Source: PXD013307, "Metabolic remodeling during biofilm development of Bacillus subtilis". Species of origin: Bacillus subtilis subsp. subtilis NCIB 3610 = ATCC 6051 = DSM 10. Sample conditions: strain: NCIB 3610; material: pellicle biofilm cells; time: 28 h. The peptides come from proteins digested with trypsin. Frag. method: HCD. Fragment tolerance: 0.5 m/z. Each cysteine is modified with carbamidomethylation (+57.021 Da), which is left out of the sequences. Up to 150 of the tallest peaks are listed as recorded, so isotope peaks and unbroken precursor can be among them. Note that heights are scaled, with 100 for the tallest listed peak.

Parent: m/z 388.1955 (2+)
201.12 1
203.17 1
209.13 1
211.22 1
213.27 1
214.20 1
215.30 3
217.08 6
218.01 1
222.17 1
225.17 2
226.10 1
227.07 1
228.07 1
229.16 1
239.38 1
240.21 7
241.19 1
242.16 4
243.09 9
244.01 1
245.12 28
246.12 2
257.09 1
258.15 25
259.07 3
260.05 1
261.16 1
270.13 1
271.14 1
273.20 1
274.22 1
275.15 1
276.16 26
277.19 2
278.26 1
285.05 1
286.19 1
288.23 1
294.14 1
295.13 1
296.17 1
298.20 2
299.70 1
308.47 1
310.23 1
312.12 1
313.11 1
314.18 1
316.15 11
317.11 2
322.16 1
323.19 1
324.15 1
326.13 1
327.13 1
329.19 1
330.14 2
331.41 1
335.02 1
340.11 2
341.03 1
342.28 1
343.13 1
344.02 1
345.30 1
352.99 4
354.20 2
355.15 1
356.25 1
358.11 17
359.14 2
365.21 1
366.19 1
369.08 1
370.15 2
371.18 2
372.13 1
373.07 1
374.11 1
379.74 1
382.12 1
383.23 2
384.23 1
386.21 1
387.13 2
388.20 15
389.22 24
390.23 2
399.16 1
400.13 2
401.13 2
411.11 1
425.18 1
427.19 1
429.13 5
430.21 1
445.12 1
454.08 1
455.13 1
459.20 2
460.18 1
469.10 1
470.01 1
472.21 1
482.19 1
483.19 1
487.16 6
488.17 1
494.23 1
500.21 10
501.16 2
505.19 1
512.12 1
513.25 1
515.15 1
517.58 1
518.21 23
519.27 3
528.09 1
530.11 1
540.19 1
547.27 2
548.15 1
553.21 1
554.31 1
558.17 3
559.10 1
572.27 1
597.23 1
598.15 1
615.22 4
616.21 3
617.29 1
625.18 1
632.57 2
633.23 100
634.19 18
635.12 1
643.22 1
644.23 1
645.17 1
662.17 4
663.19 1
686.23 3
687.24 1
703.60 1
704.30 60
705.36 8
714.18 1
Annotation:
- 240.21: b3-H2O
- 258.15: b3 or y2-H2O
- 276.16: y2
- 500.21: b5
- 501.16: b5 13C
- 518.21: y4
- 519.27: y4 13C
- 615.22: y5-H2O
- 633.23: y5
- 634.19: y5 13C
- 686.23: y6-H2O
- 687.24: y6-H2O 13C
- 704.30: y6
- 705.36: y6 13C
Best hit: AADELEK (95%)
PTMs: none; Formula: C32H54N8O14; Calculated monoisotopic mass: 774.3759 Da; Mass error: +0.6 ppm; Matched intensity: 54%; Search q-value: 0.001; Protein match: Pyruvate dehydrogenase E1 component subunit beta (pdhB, P21882); Measured neutral mass: 774.376 Da; Stretches of unproven order: E4-L5, E6-K7